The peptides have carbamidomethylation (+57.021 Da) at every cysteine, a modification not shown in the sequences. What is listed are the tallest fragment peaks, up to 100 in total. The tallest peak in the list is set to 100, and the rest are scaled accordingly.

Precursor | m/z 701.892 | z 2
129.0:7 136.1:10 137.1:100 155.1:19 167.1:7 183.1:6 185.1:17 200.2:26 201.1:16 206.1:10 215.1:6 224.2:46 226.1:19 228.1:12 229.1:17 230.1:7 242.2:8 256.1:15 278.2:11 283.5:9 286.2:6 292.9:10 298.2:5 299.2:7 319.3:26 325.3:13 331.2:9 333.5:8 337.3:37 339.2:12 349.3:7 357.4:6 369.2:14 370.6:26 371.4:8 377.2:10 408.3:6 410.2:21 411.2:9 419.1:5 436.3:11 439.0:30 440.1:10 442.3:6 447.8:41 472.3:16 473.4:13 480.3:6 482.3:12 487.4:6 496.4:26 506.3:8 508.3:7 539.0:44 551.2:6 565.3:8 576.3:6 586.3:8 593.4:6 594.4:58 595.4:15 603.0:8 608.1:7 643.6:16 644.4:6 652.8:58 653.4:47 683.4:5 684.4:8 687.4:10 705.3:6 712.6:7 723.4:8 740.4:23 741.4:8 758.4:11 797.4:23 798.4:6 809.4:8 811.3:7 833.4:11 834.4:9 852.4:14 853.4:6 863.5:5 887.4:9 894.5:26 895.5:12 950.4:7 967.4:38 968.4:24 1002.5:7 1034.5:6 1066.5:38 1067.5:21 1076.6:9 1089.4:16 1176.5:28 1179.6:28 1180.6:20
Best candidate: SK[+8.0142]LVDEEPQLTK[+8.0142]
Assignment confidence: 99%
Next best: nothing close
Mods: a heavy SILAC label on K2 and a heavy SILAC label on K12
Chemical formula: C48[13C]12H103N11[15N]4O22
Calculated mass: 1401.7686 Da
Intensity explained: 39%
Source protein: ATP-binding cassette sub-family F member 2 (ABCF2, Q9UG63)
Protein positions: 607-618
Order not shown by the fragments: S1-K2, P8-Q9
What each peak is: 137.1 -> y1-H2O; 155.1 -> y1; 206.1 -> b2-H2O; 224.2 -> b2; 256.1 -> y2; 319.3 -> b3-H2O; 337.3 -> b3; 369.2 -> y3; 408.3 -> a4; 419.1 -> b4-NH3; 436.3 -> b4; 480.3 -> y4-NH3; 551.2 -> b5; 576.3 -> y5-H2O; 594.4 -> y5; 595.4 -> y5 isotope; 705.3 -> y6-H2O; 723.4 -> y6; 809.4 -> b7; 852.4 -> y7; 853.4 -> y7 isotope; 950.4 -> y8-NH3; 967.4 -> y8; 968.4 -> y8 isotope; 1034.5 -> b9; 1066.5 -> y9; 1067.5 -> y9 isotope; 1179.6 -> y10; 1180.6 -> y10 isotope

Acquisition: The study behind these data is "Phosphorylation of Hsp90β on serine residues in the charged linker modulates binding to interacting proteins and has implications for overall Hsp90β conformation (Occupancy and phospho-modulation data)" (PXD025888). The sample was sourced from Homo sapiens. The instrument in this experiment was Orbitrap Fusion. Fragment masses are of low resolution, good to about 0.5 m/z.